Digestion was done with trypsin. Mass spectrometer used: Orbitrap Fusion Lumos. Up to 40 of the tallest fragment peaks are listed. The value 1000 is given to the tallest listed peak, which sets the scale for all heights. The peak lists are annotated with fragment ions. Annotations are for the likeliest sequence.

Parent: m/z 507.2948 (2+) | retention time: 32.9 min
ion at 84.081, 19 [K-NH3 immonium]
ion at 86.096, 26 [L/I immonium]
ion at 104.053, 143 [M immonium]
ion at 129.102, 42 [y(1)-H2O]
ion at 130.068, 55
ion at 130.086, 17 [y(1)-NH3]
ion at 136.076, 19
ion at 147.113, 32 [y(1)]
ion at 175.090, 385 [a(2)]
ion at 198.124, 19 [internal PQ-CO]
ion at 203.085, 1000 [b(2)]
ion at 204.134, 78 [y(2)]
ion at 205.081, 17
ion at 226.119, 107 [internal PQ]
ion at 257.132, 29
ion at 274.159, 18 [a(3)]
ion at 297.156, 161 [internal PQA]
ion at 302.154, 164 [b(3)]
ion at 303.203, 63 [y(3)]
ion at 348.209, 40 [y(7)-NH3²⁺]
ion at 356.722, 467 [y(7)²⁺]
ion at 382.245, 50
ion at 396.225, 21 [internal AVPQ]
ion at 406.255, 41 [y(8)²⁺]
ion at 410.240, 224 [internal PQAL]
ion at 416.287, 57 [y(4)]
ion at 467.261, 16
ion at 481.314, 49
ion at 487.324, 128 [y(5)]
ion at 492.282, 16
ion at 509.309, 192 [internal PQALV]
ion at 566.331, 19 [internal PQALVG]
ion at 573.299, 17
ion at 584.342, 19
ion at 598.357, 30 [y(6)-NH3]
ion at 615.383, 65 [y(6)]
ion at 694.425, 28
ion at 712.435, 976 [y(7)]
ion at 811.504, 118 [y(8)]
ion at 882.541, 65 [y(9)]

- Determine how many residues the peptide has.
  Residues: 10.

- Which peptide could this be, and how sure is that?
  * MAVPQALVGK (confidence 0.99)

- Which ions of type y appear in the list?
  y1, y2, y3, y4, y5, y6, y7, y8 and y9.

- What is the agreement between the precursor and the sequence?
  From the calculated m/z, 507.2942, an error of +1.1 ppm follows.

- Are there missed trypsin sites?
  No site was missed.

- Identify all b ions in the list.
  b2 and b3.